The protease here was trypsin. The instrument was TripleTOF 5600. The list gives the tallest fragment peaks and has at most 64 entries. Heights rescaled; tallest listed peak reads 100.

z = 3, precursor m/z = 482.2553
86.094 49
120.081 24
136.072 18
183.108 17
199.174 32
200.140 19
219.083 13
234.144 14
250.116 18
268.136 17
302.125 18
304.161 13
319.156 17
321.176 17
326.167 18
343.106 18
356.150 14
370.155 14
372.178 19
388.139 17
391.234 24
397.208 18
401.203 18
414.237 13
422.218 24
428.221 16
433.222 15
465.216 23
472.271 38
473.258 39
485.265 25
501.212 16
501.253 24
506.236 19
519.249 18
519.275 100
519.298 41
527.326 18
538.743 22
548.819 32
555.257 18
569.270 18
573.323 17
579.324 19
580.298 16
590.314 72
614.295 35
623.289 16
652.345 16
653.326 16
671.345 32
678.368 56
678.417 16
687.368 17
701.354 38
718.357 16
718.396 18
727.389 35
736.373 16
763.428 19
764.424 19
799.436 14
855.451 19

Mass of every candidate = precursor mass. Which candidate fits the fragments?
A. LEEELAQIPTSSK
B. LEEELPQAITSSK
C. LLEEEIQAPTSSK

LLEEEIQAPTSSK, labeled C.

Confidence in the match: 0.99
Labelled peaks:
m/z 519.275: y5
m/z 590.314: y6
m/z 86.094: imm L/I
m/z 701.354: y7-NH3
m/z 727.389: b6
m/z 614.295: b5
m/z 485.265: b4
m/z 422.218: y4
m/z 372.178: internal-LEE
m/z 855.451: b7
m/z 321.176: y3
m/z 234.144: y2